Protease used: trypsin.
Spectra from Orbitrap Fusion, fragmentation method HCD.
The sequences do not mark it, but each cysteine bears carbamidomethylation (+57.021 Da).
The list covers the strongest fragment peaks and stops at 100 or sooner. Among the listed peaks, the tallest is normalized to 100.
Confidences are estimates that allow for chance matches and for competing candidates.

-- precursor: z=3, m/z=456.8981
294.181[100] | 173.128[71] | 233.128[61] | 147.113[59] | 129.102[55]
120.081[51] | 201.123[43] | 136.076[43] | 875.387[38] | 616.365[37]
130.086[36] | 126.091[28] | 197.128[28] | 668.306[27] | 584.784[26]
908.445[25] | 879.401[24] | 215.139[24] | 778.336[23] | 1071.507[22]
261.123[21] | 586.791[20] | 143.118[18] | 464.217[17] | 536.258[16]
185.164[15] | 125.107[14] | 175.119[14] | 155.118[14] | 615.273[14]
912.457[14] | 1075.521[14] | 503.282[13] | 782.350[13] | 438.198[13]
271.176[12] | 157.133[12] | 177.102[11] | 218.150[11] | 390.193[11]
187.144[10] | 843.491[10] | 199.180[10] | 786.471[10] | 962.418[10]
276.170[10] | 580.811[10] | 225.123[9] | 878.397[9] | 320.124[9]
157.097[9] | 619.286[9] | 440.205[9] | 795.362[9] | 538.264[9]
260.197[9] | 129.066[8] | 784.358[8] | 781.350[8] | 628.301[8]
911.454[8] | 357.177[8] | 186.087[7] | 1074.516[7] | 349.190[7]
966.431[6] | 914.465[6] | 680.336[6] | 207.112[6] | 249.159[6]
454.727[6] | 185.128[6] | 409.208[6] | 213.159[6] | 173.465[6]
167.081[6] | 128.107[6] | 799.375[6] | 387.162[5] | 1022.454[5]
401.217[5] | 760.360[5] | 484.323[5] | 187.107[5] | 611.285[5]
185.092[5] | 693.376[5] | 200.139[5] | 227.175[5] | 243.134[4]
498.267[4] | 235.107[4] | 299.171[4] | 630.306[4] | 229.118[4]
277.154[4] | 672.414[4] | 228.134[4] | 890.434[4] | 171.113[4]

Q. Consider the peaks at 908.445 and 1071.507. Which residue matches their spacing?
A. The gap amounts to 163.062; the matching residue is tyrosine (Y) at residue mass 163.063.

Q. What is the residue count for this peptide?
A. It has 11 residues.

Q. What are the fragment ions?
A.
120.081,immonium F
129.102,y1-H2O
130.086,y1-NH3
136.076,immonium Y
147.113,y1
173.128,a2
201.123,b2
276.170,y2-H2O
277.154,y2-NH3
294.181,y2
387.162,int. DRD
390.193,y9 3+
409.208,y3
454.727,y7 2+
536.258,y8 2+
584.784,y9 2+
628.301,y10 2+
680.336,y5
760.360,int. PYLDRD
778.336,y6-NH3
795.362,y6
890.434,y7-H2O
908.445,y7
1071.507,y8

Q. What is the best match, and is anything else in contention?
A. LSPYLDRDDFK, 99%